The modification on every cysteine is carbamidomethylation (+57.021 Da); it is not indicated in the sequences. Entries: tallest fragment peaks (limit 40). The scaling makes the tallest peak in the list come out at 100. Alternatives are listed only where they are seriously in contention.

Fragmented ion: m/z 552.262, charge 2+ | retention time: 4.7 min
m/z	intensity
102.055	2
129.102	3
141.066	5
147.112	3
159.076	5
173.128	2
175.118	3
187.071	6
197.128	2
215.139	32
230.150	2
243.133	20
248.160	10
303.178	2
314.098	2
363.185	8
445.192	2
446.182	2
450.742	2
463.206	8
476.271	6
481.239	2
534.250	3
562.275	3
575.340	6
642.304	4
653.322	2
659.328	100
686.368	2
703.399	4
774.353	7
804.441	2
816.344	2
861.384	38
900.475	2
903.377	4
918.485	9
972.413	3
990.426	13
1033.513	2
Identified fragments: 175.12 y1, 303.18 y2, 463.21 y3, 562.28 y4, 659.33 y5, 774.35 y6, 861.38 y7, 990.43 y8, 243.13 b2, 445.19 b4, 446.18 y3-17, 642.30 y5-17, 972.41 y8-18, 215.14 a2, 197.13 int PV, 102.06 imm(E)
Shortlist:
1. LESDPVCQR (prob. 99%)
Modifications: only the fixed ones
Chemical formula: C44H74N14O17S
Calculated monoisotopic mass: 1102.5077 Da
Explained intensity: 72%
Bonds covered: 8 of 8

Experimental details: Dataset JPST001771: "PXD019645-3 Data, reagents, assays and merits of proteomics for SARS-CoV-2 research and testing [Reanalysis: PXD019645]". Conditions of this sample: material: cells. The protein sample was treated with trypsin for digestion. Measurements were performed with Orbitrap Fusion Lumos as the instrument.